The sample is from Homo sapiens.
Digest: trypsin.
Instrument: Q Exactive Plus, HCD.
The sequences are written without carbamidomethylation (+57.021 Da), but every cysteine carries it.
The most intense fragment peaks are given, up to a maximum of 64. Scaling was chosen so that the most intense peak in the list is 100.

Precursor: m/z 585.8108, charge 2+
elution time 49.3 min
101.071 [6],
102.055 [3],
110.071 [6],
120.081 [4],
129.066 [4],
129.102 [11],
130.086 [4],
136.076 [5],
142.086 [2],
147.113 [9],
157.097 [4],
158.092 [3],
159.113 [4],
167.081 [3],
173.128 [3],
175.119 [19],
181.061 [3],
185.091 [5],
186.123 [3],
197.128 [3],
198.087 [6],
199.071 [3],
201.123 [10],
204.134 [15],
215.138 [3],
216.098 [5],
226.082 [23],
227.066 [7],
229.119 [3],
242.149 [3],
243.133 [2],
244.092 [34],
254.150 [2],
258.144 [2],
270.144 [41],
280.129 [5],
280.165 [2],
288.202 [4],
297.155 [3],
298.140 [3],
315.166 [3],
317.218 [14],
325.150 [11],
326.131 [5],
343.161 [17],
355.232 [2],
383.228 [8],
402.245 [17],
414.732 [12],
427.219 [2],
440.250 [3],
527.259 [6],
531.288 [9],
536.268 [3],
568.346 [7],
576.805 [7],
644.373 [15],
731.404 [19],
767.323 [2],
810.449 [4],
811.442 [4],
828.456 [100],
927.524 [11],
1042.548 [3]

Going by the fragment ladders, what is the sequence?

The neutral mass of the precursor (m/z 585.8108, 2+) is 1169.607 Da.

From a start of water plus a proton (19.018), the y ions read from the C-terminal end:
y1 175.119: +156.101 = R
y? 402.245: +227.126 = possibly A + R, or L/I + N, or Q + V (order not shown)
y? 531.288: +129.043 = E
y? 644.373: +113.085 = L/I
y? 731.404: +87.031 = S
y? 828.456: +97.052 = P
y? 927.524: +99.068 = V
y? 1042.548: +115.024 = D
Subtracting the last y ion from MH+: 128.07 = Q

b ladder, starting at 1.007 for a proton, read from the N-terminus:
b2 244.092: +243.085 = possibly D + Q, or E + N, or G + W (order not shown)
b3 343.161: +99.069 = V

Sequence with mass gaps: QDVPSLE{227.126}R. L stands for leucine or isoleucine, which have the same mass.

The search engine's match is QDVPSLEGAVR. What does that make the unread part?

The gap of 227.126 is GAV, calculated 227.127.
The whole peptide comes to 1169.604 Da, against 1169.607 measured.

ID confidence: very strong, 99%
Labelled peaks:
828.456  y8
244.092  b2
226.082  b2-18
175.119  y1
731.404  y7
343.161  b3
402.245  y4
644.373  y6
414.732  y8^2+
325.150  b3-18
927.524  y9
201.123  int. SL
531.288  y5
227.066  b2-17
576.805  precursor-18^2+
101.071  a1
185.091  int. PS
326.131  b3-17
216.098  a2
810.449  y8-18
129.066  int. GA
157.097  int. PS-28
167.081  int. PS-18
215.138  int. LE-28
1042.548  y10
173.128  int. SL-28
102.055  immonium E
158.092  y1-17
315.166  a3
197.128  int. VP
243.133  int. LE
427.219  int. PSLE